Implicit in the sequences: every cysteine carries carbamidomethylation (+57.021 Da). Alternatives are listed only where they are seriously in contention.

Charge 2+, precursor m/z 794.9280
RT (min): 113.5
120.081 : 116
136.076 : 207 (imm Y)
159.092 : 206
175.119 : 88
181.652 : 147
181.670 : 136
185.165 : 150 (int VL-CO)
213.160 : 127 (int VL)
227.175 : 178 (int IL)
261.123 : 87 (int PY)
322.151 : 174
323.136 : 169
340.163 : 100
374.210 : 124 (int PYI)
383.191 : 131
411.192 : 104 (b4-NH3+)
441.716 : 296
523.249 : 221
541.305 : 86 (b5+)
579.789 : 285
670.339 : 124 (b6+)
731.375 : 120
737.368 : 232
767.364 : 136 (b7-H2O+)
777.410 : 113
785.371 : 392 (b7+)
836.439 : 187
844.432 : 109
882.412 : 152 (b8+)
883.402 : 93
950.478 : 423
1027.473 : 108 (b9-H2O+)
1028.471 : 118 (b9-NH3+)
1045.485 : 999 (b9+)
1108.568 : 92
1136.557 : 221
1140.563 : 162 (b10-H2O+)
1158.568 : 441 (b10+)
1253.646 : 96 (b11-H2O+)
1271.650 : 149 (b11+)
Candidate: QEAVLEDPYILLVS
Certainty: very high, 99%
Mods: none; Precursor mass error: +1.2 ppm; Source protein: Chaperonin GroEL 2 (groEL2, P9WPE7); Location: 209-222; Taxon: Mycobacterium tuberculosis; Residues whose order the peaks leave open: Q1-L5, L12-S14

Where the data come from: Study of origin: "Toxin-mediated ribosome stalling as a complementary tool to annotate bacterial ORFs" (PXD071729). Species of origin: Mycobacterium tuberculosis H37Rv. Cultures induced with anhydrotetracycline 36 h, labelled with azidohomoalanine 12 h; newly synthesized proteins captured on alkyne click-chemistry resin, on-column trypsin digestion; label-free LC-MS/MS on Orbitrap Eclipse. Protease for the digest: trypsin. The data come from Orbitrap Eclipse.